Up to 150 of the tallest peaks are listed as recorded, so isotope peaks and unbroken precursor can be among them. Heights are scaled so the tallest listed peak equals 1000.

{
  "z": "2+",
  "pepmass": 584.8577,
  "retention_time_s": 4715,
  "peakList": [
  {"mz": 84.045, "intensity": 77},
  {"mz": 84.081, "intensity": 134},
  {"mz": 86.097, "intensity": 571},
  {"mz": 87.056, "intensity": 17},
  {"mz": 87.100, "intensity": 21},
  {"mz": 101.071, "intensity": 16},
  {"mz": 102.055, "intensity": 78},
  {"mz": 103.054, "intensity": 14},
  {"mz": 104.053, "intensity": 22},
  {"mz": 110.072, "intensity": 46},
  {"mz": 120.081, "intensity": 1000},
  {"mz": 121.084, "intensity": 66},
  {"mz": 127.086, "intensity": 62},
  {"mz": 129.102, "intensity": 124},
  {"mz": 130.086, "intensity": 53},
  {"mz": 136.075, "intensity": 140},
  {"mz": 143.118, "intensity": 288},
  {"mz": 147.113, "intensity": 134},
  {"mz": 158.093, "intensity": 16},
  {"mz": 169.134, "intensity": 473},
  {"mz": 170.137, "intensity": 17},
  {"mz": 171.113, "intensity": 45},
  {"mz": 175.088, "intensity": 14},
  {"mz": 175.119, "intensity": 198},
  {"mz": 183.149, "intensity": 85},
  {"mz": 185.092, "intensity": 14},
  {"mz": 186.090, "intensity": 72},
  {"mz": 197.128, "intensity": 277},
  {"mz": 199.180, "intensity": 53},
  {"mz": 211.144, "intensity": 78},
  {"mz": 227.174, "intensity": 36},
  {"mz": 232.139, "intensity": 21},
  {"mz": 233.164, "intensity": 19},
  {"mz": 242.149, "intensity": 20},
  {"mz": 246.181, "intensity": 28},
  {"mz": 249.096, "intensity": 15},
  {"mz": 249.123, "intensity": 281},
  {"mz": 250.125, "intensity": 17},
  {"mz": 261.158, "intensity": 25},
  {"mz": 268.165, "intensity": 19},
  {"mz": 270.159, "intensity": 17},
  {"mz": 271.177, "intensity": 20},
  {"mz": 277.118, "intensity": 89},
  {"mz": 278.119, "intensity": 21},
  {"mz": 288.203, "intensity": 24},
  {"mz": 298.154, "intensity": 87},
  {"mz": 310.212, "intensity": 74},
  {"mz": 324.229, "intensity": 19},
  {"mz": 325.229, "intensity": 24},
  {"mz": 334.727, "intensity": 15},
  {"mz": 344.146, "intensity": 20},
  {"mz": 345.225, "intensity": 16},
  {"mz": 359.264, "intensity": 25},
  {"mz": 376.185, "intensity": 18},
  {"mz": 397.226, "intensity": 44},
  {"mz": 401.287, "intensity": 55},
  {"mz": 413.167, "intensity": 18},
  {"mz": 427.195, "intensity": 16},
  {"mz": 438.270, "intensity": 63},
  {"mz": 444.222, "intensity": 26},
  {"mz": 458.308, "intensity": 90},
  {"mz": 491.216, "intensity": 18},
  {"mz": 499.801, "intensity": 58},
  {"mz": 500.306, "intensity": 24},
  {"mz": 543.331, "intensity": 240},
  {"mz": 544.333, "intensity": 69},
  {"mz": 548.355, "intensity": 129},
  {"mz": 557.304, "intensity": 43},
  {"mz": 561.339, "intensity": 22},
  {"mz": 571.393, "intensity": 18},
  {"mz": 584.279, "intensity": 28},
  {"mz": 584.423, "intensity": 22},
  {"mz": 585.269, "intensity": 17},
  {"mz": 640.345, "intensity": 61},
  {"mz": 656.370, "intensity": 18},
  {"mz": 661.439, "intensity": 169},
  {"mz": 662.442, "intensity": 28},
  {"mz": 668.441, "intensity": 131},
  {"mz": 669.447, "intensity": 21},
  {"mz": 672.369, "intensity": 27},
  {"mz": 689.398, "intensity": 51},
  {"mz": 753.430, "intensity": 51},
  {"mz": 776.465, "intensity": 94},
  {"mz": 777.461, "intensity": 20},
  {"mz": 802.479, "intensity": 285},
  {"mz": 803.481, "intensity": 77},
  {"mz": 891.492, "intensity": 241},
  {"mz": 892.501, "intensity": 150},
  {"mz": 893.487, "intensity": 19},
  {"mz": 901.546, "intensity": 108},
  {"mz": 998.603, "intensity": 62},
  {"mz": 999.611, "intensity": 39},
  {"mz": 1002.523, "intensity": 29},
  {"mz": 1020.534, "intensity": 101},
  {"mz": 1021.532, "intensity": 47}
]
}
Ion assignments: 84.045: Q-NH3 immonium, 84.081: K-NH3 immonium, 86.097: L/I immonium, 87.100: L/I immonium isotope, 101.071: Q immonium, 129.102: y1-H2O, 130.086: y1-NH3, 143.118: a2, 147.113: y1, 171.113: b2, 246.181: y2, 268.165: b3, 310.212: int. LPV, 359.264: y3, 438.270: int. PVLQ, 444.222: int. LQW[+15.9949], 499.801: y8++, 500.306: y8++ isotope, 543.331: y4-H2O, 544.333: y4-H2O isotope, 557.304: int. LQW[+15.9949]L, 561.339: y4, 640.345: int. PVLQW[+15.9949], 672.369: y5-NH3, 689.398: y5, 753.430: int. PVLQW[+15.9949]L, 802.479: y6, 803.481: y6 isotope, 901.546: y7, 998.603: y8, 999.611: y8 isotope
Best candidate: GLPVLQW[+15.9949]LVK
How sure: highly likely, 90%
Mods: oxidation on W7; Theoretical neutral mass: 1167.7016 Da; Precursor mass error: -0.6 ppm; Protein match: Alpha-macroglobulin receptor-binding domain-containing protein (DPMN_108714, A0A9D4K9B6); Protein positions: 73-82; Species: Dreissena polymorpha; Precursor neutral mass: 1167.701 Da; Stretches of unproven order: G1-L2

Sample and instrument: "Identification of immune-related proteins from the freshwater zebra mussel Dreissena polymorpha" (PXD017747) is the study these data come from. Source species: Dreissena polymorpha. Digest: trypsin. Note that the instrument was Q Exactive HF.